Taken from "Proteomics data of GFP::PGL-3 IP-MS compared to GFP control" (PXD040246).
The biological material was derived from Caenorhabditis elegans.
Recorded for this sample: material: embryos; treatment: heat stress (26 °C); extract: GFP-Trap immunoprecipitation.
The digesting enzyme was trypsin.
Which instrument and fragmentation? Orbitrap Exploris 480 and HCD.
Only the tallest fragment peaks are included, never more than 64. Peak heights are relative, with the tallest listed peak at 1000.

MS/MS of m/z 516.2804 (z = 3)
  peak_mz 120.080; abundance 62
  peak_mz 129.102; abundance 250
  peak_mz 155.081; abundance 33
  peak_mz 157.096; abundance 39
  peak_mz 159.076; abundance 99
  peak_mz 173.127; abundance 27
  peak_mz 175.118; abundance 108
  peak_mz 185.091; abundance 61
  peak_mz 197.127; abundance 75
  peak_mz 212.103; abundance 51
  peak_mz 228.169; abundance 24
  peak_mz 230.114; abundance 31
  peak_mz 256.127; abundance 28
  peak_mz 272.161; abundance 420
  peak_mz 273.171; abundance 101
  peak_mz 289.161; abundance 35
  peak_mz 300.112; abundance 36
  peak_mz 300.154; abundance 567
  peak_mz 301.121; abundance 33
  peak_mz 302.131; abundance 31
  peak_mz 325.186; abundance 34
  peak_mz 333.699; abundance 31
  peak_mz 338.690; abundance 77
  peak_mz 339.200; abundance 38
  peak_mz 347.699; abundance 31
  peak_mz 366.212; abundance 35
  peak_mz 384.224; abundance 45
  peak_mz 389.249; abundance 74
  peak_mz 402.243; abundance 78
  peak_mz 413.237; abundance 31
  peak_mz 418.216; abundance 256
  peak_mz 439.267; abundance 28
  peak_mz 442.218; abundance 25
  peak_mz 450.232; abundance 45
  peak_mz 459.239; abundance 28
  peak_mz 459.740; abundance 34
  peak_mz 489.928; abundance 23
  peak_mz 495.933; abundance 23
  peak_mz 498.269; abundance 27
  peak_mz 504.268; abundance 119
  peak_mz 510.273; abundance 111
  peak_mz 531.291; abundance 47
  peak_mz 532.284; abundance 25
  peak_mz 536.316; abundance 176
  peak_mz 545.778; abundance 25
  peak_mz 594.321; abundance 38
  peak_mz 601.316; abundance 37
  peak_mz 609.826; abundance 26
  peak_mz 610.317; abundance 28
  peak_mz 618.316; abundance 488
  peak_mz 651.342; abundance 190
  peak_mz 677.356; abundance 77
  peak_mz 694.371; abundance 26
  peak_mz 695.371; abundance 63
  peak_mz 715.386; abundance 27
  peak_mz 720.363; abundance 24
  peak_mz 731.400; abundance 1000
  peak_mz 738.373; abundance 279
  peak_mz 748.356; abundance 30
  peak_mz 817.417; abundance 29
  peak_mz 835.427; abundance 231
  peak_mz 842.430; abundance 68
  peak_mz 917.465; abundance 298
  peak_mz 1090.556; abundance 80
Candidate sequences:
1. QTVKPGTPSDFTIR, probability 0.99
Formula: C68H111N19O22 | Mass error: +2.8 ppm | Protein's organism: Caenorhabditis elegans | Precursor neutral mass: 1545.819 Da
Identified fragments: 120.080 imm(F), 175.118 y(1)+, 212.103 b(2)-H2O+, 230.114 b(2)+, 256.127 PGT internal, 347.699 b(7)-H2O++, 384.224 KPGT internal, 389.249 y(3)+, 418.216 y(7)++, 439.267 b(4)-H2O+, 459.740 y(8)-H2O++, 510.273 precursor-H2O+++, 536.316 y(4)+, 545.778 y(10)++, 594.321 b(6)-NH3+, 601.316 y(11)-NH3++, 609.826 y(11)++, 651.342 y(5)+, 695.371 b(7)-NH3+, 720.363 y(6)-H2O+, 738.373 y(6)+, 817.417 y(7)-H2O+, 835.427 y(7)+, 1090.556 y(10)+